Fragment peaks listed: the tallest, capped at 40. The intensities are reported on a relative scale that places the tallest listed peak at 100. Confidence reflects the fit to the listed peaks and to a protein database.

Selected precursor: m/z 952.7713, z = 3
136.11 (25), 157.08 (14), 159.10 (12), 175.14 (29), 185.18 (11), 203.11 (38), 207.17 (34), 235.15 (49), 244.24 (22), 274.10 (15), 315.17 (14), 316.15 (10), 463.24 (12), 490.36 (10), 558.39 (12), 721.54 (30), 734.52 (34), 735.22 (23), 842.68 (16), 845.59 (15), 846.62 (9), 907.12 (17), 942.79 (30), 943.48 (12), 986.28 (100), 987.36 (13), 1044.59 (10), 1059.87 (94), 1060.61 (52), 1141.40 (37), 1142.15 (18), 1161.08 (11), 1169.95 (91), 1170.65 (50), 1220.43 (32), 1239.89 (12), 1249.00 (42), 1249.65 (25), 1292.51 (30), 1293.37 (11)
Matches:
#1 SDASGTGYFSAETDSYRTDLLELAMR, probability 99%
PTMs: none
Monoisotopic mass: 2855.2920 Da
Error: +0.0 ppm
Explained intensity: 65%
Backbone bonds with an ion: 15 of 25
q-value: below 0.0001
From protein: Xylulose kinase (xylB, I7G1I7)
Protein positions: 171-196
Order taken from the database: S1-D2, T13-D14, S15-D19, L20-E22, L23-M25
Ion assignments: 136.11 Imm-Y, 157.08 y1-H2O, 175.14 y1, 185.18 b2-H2O, 203.11 b2, 274.10 b3, 490.36 y4, 558.39 b7-H2O, 734.52 y12++, 842.68 y14++, 845.59 y7, 846.62 y7 isotope, 907.12 y15++, 942.79 y16++, 943.48 y8-NH3, 986.28 y17++, 1044.59 b11 or y9-NH3, 1059.87 y18++, 1141.40 y19++, 1169.95 y20++, 1220.43 y21++, 1249.00 y22++, 1292.51 y23++

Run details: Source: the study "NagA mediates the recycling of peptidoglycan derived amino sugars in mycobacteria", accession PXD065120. Sample organism: Mycolicibacterium smegmatis. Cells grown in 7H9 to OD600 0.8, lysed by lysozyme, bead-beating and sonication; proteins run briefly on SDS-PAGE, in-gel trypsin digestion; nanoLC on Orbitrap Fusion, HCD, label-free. Conditions of this sample: material: whole cells; medium: Middlebrook 7H9; time: mid-exponential phase (OD600 0.8); genotype: wild type. Proteolysis: trypsin. MS used: Orbitrap Fusion. Expect fragment mass errors of up to 0.5 m/z.